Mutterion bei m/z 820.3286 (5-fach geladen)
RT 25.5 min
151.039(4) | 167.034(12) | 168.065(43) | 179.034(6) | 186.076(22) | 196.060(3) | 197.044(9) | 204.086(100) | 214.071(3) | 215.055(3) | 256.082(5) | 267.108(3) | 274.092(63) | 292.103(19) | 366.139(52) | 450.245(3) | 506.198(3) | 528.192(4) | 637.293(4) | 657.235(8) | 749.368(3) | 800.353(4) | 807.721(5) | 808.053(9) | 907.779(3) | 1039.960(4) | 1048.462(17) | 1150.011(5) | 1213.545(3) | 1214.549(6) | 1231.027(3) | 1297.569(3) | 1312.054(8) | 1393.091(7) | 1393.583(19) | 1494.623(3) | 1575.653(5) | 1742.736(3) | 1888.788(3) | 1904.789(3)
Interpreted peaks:
mz,ion
450.245,y3 +FQR
267.108,b2 +EH
637.293,b6
800.353,b7 +Y
749.368,y6-H2O
506.198,b5-H2O
168.065,HexNAc-2H2O
186.076,HexNAc-H2O
204.086,HexNAc
274.092,NeuAc-H2O
292.103,NeuAc
366.139,HexHexNAc
528.192,Hex2HexNAc
657.235,HexHexNAcNeuAc
1048.462,Y1(2+)
1150.011,Y2(2+)
1231.027,Y3(2+)
1312.054,Y4(2+)
1393.091,Y5(2+)
1393.583,Y5(2+) 13C
Candidates:
  EHEGAIYPDN[Glycan:HexNAc4Hex5NeuAc2]TTDFQR [fairly high]
Mods: an N-glycan of composition HexNAc4Hex5NeuAc2 on N10
Elemental formula: C165H253N29O91
Precursor error: +0.1 ppm
Explained intensity: 81%
Observed mass: 4096.607 Da
Order not fixed by the main ion series: E1-H2, E3-I6, P8-D13, F14-R16

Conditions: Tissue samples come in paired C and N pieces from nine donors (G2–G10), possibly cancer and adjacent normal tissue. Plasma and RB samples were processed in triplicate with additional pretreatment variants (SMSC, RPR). The protein sample was treated with trypsin for digestion. The fragmentation method was HCD.